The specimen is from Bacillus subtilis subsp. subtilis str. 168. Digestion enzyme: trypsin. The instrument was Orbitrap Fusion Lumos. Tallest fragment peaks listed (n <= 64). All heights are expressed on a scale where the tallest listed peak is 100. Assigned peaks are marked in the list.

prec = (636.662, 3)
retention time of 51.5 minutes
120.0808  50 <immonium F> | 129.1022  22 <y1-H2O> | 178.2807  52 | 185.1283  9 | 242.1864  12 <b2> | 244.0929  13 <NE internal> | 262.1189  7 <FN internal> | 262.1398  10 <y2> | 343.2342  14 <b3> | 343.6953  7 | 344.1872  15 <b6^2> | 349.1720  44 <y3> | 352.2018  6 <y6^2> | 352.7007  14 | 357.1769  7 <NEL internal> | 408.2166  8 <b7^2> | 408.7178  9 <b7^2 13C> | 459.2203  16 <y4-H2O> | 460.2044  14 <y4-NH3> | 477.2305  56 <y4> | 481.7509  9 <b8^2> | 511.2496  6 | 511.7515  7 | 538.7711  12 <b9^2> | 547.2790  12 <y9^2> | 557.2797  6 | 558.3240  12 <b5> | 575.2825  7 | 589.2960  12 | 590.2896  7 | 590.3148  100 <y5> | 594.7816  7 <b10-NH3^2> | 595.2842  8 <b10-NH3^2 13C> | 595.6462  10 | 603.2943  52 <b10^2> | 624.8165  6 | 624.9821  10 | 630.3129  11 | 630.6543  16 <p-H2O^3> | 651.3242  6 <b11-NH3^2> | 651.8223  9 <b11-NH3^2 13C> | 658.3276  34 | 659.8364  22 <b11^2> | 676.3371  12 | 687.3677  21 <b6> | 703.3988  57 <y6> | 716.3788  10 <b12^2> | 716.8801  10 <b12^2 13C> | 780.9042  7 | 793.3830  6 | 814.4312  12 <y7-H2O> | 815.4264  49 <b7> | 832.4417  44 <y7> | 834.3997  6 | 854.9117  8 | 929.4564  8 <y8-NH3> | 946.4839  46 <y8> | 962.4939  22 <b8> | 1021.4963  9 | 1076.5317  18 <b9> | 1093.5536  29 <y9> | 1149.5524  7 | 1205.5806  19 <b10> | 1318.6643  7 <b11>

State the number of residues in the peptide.
16 residues long.

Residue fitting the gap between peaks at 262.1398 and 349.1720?
Gap: 87.0322 | Match: serine (S) | Residue mass: 87.0320

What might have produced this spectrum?
- KITTNEQFNELIQSDK (confident, 99%)

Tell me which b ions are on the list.
b2, b3, b5, b6, b7, b8, b9, b10, b11 and b12.

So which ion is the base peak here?
The ion y5 accounts for m/z 590.3148: the last 5 residues (IQSDK), charge 1+.

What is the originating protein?
Thioredoxin-like protein YdbP (ydbP, P96611), residues 3 to 18.

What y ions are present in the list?
y2, y3, y4, y5, y6, y7, y8 and y9.